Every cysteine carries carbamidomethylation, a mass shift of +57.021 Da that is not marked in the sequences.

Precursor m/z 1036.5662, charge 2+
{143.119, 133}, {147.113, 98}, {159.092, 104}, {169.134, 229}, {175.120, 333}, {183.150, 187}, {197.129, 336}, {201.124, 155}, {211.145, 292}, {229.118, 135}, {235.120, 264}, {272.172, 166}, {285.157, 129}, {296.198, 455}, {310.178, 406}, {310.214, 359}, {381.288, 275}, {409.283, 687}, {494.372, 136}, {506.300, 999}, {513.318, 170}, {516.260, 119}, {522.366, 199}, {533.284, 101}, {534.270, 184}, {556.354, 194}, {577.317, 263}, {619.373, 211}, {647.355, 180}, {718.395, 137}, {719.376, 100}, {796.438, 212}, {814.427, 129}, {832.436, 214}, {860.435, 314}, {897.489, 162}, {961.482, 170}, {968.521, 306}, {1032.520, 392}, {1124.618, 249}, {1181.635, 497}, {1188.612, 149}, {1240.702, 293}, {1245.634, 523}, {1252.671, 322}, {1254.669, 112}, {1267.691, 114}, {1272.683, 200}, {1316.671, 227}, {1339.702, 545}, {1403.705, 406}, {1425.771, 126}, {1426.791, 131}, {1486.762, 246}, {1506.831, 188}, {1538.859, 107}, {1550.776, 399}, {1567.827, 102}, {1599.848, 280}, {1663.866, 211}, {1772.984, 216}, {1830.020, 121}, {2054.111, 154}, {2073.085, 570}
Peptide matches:
#1 EVAPHLANPLTFYLPVYK | 0.99
Elemental formula: C101H150N22O25
Bonds covered: 9 of 17
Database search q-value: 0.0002
Taxon: Streptomyces rimosus
Precursor neutral mass: 2071.118 Da
Stretches of unproven order: E1-V2, P4-H5, P9-L14, P15-V16
Peak annotations: 147.113 is y1, 310.178 is y2, 506.300 is y4, 1240.702 is y10, 1425.771 is y12, 1538.859 is y13, 1772.984 is y15, 229.118 is b2, 534.270 is b5, 647.355 is b6, 718.395 is b7, 832.436 is b8, 516.260 is b5-H2O, 814.427 is b8-H2O, 1272.683 is b12-H2O, 201.124 is a2, 533.284 is int PHLAN
Further peaks fit a co-eluting peptide: LPVVLFSAGGVATPADAALM(+15.99)R/2 at m/z 1036.56, with 175.120 is y1, 211.145 is b2, 310.214 is b3, 409.283 is b4, 522.366 is b5, 577.317 is y5, 860.435 is y8, 961.482 is y9, 1032.520 is y10, 1188.612 is y12, 1245.634 is y13, 1316.671 is y14, 1403.705 is y15, 1550.776 is y16

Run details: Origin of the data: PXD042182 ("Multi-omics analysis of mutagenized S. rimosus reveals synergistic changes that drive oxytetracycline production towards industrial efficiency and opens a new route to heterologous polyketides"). Material from Streptomyces rimosus subsp. rimosus was analysed. Sample conditions: material: cells. The digest was prepared with trypsin. The mass spectrometer was Q Exactive HF. Where isotope peaks gave a fragment's charge, it was converted to its singly charged m/z.